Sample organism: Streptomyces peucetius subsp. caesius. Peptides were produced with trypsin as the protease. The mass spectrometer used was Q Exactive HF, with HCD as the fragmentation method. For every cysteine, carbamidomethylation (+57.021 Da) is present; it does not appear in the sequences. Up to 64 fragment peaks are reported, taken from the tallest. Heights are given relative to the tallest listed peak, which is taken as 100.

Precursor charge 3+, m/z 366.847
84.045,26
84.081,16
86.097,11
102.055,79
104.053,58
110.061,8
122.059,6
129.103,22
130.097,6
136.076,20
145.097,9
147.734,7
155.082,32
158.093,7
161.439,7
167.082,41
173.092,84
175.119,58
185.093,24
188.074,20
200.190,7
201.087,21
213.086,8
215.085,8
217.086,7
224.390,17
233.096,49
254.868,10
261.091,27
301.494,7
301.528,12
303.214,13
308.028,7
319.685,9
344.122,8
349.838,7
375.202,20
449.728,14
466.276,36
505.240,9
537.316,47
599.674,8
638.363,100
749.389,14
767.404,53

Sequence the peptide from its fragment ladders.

Neutral precursor mass: 1097.519 Da, from m/z 366.847 at charge 3+.

Reading from the C-terminal end, the y series starts at water plus a proton (19.018):
y1 175.119: +156.101 = R
y2 303.214: +128.095 = K
y3 466.276: +163.062 = Y
y4 537.316: +71.040 = A
y5 638.363: +101.047 = T
y6 767.404: +129.041 = E
Step from the final y ion to the whole peptide (MH+): 331.12 = a stretch of undetermined residues

The steps fix (331.12 Da)ETAYKR, where a mass stands for residues that they leave open.

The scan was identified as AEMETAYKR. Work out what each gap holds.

331.12 = AEM (calculated 331.120)
Total: 1097.518 Da calculated, 1097.519 Da from the precursor.

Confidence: almost certain
Interpreted peaks: 175.12 (y1), 303.21 (y2), 466.28 (y3), 537.32 (y4), 638.36 (y5), 319.69 (y5++), 767.40 (y6), 449.73 (y7++), 201.09 (b2), 158.09 (y1-NH3), 749.39 (y6-H2O), 375.20 (y6-H2O++), 505.24 (y8-H2O++), 173.09 (a2), 233.10 (internal EM-CO), 261.09 (internal EM), 84.05 (immonium E-H2O), 84.08 (immonium K-NH3), 102.06 (immonium E), 104.05 (immonium M), 136.08 (immonium Y)